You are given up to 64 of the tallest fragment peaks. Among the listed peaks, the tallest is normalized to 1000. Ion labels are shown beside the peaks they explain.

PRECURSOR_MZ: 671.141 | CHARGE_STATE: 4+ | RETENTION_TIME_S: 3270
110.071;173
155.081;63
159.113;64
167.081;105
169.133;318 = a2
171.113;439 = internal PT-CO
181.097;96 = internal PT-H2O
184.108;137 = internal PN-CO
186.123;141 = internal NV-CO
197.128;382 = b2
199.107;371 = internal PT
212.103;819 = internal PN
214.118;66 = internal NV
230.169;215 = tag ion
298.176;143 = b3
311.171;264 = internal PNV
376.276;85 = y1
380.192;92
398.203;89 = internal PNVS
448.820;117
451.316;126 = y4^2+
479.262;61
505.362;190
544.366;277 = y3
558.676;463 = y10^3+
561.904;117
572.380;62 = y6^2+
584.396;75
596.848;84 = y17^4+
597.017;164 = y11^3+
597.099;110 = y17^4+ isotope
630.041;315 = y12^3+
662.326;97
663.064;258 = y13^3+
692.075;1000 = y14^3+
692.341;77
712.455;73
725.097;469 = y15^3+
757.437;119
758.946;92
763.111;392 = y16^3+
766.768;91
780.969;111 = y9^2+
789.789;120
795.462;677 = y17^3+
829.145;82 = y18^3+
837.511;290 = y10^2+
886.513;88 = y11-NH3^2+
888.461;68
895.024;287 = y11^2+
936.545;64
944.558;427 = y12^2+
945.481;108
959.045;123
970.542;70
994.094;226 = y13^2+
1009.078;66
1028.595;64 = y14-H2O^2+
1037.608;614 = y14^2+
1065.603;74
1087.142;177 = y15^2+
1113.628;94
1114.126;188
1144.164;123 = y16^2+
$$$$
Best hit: VPTPNVSVVDLTC(cam)RLEK(tmt)PAK(tmt), probability 99%
Modified residues: carbamidomethylation on C13, a TMT 6/10/11-plex tag on K17 and a TMT 6/10/11-plex tag on K20 | Formula: C113[13C]8H207N29[15N]2O34S | Bonds covered: 14 of 19 | Order taken from the database: V1-P2, T12-R14, L15-E16, P18-A19

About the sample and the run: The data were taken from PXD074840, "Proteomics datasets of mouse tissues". The sample was obtained from Mus musculus. Sample conditions: strain: C57BL/6N; sex: male and female mixed in TMT set. Digestion enzyme: trypsin. The fragmentation method was HCD, and the measurements were made on Orbitrap Exploris 240.